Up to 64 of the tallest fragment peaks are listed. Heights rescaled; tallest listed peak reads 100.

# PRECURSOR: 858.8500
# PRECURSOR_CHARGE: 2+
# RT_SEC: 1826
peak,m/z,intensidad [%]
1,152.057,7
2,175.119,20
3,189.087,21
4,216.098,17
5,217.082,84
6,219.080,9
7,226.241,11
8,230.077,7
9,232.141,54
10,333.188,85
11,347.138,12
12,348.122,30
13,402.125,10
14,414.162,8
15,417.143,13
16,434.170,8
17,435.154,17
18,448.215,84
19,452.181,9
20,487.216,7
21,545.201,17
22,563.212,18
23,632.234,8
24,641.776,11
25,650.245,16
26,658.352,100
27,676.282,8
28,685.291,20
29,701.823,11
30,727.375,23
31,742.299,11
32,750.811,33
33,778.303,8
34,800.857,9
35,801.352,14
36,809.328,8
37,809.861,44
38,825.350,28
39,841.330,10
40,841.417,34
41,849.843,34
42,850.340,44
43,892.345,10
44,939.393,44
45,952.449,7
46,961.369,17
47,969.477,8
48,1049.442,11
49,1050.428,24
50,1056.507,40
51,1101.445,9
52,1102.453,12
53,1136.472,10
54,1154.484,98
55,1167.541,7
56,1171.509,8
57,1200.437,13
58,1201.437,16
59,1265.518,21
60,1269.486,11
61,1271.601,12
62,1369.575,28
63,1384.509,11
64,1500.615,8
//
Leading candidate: SEMSQSQNS(ph)PIDTGR, confident
Modifications: phosphorylation on S9
Precursor error: +1.9 ppm
Measured neutral mass: 1715.685 Da
Order taken from the database: S1-E2, P10-I11
Matched peaks: 175.119 = y1 +R | 232.141 = y2 +G | 333.188 = y3 +T | 448.215 = y4 +D | 658.352 = y6 +PI | 825.350 = y7 +S(ph) | 939.393 = y8 +N | 1154.484 = y10 +SQ | 641.776 = y11 2+ +Q | 1369.575 = y12 +S | 685.291 = y12 2+ | 1500.615 = y13 +M | 750.811 = y13 2+ | 217.082 = b2 +SE | 348.122 = b3 +M | 435.154 = b4 +S | 563.212 = b5 +Q | 650.245 = b6 +S | 778.303 = b7 +Q | 892.345 = b8 +N | 1269.486 = b11 +S(ph)PI | 1384.509 = b12 +D | 727.375 = y7-H3PO4 | 841.417 = y8-H3PO4 | 969.477 = y9-H3PO4 | 1049.442 = y9-H2O | 1050.428 = y9-NH3 | 1056.507 = y10-H3PO4 | 1136.472 = y10-H2O | 1265.518 = y11-NH3 | 1271.601 = y12-H3PO4 | 676.282 = y12-H2O 2+ | 701.823 = y13-H3PO4 2+ | 742.299 = y13-NH3 2+ | 417.143 = b4-H2O | 545.201 = b5-H2O | 632.234 = b6-H2O | 961.369 = b9-H3PO4 | 1171.509 = b11-H3PO4 | 189.087 = a2 | 809.861 = precursor-H3PO4 2+ | 849.843 = precursor-H2O 2+ | 850.340 = precursor-NH3 2+ | 216.098 = internal SQ | 219.080 = internal MS | 347.138 = internal MSQ | 434.170 = internal MSQS

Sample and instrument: The sample was prepared from Arabidopsis thaliana. Experimental condition: strain: Col-0; genotype: wild type; material: shoot; treatment: abscisic acid (ABA); dose: 50 µM; time: 90 min; extract: phosphopeptide enrichment (HAMMOC). The protein sample was treated with trypsin for digestion. Acquisition details: instrument Q Exactive, fragmentation HCD.